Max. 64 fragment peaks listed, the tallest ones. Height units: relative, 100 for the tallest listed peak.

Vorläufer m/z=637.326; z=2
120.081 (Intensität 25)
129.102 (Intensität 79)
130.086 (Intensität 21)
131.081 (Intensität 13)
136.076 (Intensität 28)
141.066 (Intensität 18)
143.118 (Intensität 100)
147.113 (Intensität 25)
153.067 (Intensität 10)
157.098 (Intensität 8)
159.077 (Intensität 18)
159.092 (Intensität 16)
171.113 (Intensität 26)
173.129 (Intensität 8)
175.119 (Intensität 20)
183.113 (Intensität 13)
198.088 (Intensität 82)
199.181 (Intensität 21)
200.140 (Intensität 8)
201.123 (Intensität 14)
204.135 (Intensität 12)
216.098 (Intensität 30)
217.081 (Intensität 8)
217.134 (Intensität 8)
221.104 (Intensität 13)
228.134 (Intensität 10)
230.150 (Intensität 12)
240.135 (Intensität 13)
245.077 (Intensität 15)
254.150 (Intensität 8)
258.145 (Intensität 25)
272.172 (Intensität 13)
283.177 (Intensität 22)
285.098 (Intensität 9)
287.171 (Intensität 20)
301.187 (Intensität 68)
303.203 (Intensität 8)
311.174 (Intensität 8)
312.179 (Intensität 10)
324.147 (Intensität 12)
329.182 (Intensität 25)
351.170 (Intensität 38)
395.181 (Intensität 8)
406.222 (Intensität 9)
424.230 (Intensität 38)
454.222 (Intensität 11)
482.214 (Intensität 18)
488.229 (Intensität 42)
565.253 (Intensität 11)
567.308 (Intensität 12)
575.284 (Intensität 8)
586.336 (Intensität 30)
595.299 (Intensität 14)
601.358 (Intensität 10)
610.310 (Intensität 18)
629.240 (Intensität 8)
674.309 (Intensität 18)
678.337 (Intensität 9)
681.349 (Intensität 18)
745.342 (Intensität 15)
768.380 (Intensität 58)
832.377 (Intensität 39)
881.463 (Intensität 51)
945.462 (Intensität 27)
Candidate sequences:
1. ASGILSAWHM[Oxidation]GK - very high
Theoretical neutral mass: 1272.6285 Da
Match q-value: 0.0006
Source protein: Glycine reductase complex protein GrdC (grdC, Q73R51)
Residues: 194-205
Neutral mass: 1272.637 Da
Ion assignments: y1-H2O (129.102); y1-NH3 (130.086); a2 (131.081); b2-H2O (141.066); y1 (147.113); b2 (159.077); imm. W (159.092); b3-H2O (198.088); y2 (204.135); b3 (216.098); SGI-H2O internal (240.135); SGI internal (258.145); y3-CH4SO (287.171); a4 (301.187); b4-H2O (311.174); b4 (329.182); y3 (351.170); AWH internal (395.181); y4-CH4SO (424.230); SAWH internal (482.214); y4 (488.229); y5-CH4SO (610.310); y5 (674.309); y6-CH4SO (681.349); y6 (745.342); y7-CH4SO (768.380); y7 (832.377); y8-CH4SO (881.463); y8 (945.462)

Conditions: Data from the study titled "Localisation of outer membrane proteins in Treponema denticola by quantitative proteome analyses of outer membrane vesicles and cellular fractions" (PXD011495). The sample analysed here came from Treponema denticola ATCC 35405. The sample: strain: ATCC 35405. Proteolytic enzyme: trypsin. Acquisition details: instrument Q Exactive, fragmentation HCD.